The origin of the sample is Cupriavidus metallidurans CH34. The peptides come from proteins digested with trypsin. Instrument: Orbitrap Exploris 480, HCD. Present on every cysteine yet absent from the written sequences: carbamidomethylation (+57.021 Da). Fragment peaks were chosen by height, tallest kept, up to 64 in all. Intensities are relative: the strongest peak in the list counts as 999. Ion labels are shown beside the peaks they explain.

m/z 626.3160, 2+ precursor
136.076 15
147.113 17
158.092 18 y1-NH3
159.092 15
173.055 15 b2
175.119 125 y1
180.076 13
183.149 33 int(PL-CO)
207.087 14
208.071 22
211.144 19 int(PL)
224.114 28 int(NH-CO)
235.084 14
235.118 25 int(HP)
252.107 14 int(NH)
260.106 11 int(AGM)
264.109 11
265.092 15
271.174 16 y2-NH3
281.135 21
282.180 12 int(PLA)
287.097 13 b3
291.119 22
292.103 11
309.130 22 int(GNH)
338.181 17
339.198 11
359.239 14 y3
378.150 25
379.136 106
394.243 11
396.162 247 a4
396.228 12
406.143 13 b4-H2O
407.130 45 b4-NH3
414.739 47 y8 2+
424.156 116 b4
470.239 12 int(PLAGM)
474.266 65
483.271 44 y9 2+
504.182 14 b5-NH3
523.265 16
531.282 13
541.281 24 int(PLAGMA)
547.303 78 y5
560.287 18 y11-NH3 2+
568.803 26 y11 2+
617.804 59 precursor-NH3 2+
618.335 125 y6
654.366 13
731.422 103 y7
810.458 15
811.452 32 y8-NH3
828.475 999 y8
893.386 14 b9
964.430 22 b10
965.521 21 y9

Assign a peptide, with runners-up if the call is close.
DGNHPLAGMALR [99%]

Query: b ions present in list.
b2, b3, b4, b9 and b10.

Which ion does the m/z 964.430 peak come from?
Peak m/z 964.430 -> b10: the first 10 residues (DGNHPLAGMA), charge 1+.